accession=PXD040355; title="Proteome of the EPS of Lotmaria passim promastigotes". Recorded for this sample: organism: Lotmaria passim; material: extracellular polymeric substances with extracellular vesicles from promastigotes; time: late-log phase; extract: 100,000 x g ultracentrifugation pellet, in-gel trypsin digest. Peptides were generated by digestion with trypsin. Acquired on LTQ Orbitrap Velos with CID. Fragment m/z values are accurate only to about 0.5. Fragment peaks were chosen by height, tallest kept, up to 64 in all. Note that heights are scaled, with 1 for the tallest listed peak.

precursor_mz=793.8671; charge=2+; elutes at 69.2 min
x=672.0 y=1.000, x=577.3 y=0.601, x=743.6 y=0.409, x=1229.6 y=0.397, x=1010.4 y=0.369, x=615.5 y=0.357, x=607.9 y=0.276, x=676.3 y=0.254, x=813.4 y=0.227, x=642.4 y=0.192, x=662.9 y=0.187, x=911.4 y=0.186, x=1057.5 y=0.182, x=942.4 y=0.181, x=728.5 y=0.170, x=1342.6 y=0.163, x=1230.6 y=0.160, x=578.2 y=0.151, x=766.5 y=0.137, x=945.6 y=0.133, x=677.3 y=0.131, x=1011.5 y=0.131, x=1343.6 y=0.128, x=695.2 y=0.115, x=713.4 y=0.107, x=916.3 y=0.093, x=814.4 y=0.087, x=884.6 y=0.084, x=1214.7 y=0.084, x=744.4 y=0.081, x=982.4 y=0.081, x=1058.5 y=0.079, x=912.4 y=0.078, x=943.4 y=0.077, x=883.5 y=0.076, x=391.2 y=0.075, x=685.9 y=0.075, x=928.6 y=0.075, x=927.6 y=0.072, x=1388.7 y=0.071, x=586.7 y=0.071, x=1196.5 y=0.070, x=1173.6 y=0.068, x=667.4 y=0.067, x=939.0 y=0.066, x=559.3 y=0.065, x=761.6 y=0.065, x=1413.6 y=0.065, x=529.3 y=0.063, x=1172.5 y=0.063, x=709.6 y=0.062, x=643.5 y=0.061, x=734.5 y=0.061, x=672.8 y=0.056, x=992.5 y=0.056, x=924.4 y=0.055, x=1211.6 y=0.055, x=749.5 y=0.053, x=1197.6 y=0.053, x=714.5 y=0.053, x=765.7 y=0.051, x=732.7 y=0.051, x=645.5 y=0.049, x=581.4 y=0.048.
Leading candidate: MLIGDDEHVWTDR
Estimated probability: 0.99
Modifications: none
Monoisotopic mass: 1585.7195 Da
Explained intensity: 66%
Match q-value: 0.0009
Precursor neutral mass: 1585.720 Da
Fragment matches: [(672.0, "y_11(2+)"), (577.3, "y_4"), (1229.6, "y_10"), (1010.4, "b_9"), (615.5, "y_10(2+)"), (676.3, "y_5"), (813.4, "y_6"), (662.9, "y_11-H2O(2+)"), (911.4, "b_8"), (1057.5, "y_8"), (942.4, "y_7"), (728.5, "y_12(2+)"), (1342.6, "y_11"), (1230.6, "y_10 isotope"), (578.2, "y_4 isotope"), (677.3, "y_5 isotope"), (1011.5, "b_9 isotope"), (1343.6, "y_11 isotope"), (814.4, "y_6 isotope"), (1058.5, "y_8 isotope"), (912.4, "b_8 isotope"), (943.4, "y_7 isotope"), (391.2, "y_3"), (586.7, "y_9(2+)"), (1196.5, "b_10"), (559.3, "y_4-H2O"), (529.3, "y_8(2+)"), (1172.5, "y_9"), (992.5, "b_9-H2O"), (924.4, "y_7-H2O"), (1211.6, "y_10-H2O"), (1197.6, "b_10 isotope")]